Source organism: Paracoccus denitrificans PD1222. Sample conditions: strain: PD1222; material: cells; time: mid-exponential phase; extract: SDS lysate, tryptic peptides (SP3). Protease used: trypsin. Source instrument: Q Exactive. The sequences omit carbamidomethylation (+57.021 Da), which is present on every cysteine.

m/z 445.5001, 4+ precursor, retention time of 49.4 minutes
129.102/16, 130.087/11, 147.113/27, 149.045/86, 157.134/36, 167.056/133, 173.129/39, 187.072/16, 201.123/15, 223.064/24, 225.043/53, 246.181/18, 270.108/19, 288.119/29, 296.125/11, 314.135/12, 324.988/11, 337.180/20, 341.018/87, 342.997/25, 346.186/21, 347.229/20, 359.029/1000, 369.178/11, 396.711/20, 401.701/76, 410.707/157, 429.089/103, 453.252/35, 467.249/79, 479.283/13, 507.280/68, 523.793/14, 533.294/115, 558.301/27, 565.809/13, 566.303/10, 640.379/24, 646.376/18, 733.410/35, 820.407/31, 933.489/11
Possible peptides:
1. RVNHPSEILSIGETVK	0.99
Modifications: none; Molecular formula: C77H131N23O25; Calculated monoisotopic mass: 1777.9686 Da; Precursor mass error: +1.5 ppm; Matched intensity: 33%; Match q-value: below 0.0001; Protein: 30S ribosomal protein S1 (Pden_3786, A1B8K8); Residues: 244-259
Ion assignments:
  410.707 b7 2+
  533.294 y5
  467.249 b8 2+
  401.701 b7-H2O 2+
  507.280 b4
  733.410 y7
  820.407 b7
  288.119 int GET
  147.113 y1
  558.301 b10-H2O 2+
  346.186 b6 2+
  347.229 y3
  337.180 b6-H2O 2+
  270.108 int GET-H2O
  646.376 y6
  246.181 y2
  129.102 y1-H2O
  523.793 b9 2+
  479.283 a4
  314.135 int PSE
  296.125 int PSE-H2O
  933.489 b8
  130.087 y1-NH3